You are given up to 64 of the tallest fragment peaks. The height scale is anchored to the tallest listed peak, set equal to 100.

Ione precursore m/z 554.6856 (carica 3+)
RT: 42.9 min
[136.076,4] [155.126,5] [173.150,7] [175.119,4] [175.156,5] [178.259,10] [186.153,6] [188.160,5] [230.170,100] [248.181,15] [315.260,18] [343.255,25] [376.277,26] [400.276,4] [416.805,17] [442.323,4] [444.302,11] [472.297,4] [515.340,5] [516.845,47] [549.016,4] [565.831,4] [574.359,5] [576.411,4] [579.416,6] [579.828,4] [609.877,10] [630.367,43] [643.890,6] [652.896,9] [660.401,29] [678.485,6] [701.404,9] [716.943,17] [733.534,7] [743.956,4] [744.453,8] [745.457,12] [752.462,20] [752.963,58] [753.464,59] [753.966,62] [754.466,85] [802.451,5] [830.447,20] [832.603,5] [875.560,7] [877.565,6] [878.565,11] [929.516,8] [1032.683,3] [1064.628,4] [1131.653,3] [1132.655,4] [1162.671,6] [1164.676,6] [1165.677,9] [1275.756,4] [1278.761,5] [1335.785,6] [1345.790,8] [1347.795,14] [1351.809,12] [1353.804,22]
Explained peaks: 376.277 (y1 +K[+229.1629]) | 733.534 (y2 +K[+229.1629]) | 832.603 (y3 +V) | 416.805 (y3^2) | 1032.683 (y5 +AE) | 516.845 (y5^2) | 574.359 (y6^2 +D) | 609.877 (y7^2 +A) | 660.401 (y8^2 +T) | 343.255 (b1 +[+229.1629]-L) | 444.302 (b2 +T) | 515.340 (b3 +A) | 630.367 (b4 +D) | 701.404 (b5 +A) | 830.447 (b6 +E) | 929.516 (b7 +V) | 643.890 (b8^2 +K[+229.1629]) | 315.260 (a1) | 802.451 (a6) | 230.170 (tag ion)
Top hit: [+229.1629]-LTADAEVK[+229.1629]K[+229.1629]
Posterior probability: 99%
Mods: a TMT 6/10/11-plex tag on the N-terminus, a TMT 6/10/11-plex tag on K8 and a TMT 6/10/11-plex tag on K9; Chemical formula: C66[13C]12H135N14[15N]3O21; Theoretical neutral mass: 1661.0332 Da; Intensity explained: 42%; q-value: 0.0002; Observed mass: 1661.035 Da

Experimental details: Sample from Cricetulus griseus. Sample details: tmt channels: CHO-K1-IgG cells, CHL-YN-IgG cells, lung tissue (triplicates); fraction: 12. Protease: trypsin. Instrument and fragmentation method: Orbitrap Fusion Lumos, HCD.